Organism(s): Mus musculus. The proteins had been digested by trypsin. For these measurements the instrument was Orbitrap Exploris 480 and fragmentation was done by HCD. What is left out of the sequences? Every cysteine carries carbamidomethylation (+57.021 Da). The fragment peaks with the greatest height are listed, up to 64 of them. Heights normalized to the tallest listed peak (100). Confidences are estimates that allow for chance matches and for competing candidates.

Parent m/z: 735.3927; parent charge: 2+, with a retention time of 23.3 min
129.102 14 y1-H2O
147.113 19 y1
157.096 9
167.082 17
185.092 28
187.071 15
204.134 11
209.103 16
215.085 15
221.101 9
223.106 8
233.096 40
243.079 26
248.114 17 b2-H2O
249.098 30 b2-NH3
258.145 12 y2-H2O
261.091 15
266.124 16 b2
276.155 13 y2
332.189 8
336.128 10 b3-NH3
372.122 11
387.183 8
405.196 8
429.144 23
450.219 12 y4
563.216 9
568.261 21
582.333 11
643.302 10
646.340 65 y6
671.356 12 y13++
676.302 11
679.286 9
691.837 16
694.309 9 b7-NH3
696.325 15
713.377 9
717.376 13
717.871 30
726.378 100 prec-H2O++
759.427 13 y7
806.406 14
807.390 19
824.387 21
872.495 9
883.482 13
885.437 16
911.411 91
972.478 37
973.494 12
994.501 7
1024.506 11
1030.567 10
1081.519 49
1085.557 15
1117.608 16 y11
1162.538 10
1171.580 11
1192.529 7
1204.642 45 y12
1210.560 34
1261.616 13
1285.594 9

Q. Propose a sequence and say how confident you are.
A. QHSSGTLLPVSSEK (90%)

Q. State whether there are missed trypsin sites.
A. No.